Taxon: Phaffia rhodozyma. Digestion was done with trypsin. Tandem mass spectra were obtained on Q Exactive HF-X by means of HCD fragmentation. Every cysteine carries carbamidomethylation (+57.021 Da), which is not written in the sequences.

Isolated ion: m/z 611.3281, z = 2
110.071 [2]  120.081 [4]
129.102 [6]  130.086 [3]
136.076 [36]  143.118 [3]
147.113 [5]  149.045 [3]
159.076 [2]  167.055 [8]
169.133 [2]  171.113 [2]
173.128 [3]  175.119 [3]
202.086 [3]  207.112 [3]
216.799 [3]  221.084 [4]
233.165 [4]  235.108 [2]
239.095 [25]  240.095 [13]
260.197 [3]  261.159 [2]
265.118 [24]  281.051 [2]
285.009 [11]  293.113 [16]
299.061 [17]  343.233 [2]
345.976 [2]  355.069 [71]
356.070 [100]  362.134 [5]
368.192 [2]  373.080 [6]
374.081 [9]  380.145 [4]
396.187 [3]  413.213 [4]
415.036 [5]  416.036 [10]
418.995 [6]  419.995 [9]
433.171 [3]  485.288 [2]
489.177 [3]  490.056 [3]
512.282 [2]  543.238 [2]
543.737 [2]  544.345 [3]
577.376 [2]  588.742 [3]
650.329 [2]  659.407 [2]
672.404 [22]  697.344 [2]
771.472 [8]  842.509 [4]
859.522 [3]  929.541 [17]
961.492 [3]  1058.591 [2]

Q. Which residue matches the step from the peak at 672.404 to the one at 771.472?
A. With a residue mass of 99.068, valine (V) matches the gap of 99.068.

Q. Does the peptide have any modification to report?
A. Modifications to report: none.

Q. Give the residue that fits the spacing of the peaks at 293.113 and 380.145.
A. The difference is 87.032, which corresponds to serine (S), residue mass 87.032.

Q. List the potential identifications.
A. YESAVGAANVLK
How sure: 0.99

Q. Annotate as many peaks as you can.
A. y(1)-H2O 129.102, y(1)-NH3 130.086, Imm-Y 136.076, y(1) 147.113, y(2) 260.197, a(2) 265.118, b(2) 293.113, b(3)-H2O 362.134, b(3) 380.145, b(4)-H2O 433.171, y(5) 544.345, y(7) 672.404, y(8) 771.472, y(9) 842.509, y(10) 929.541, y(11) 1058.591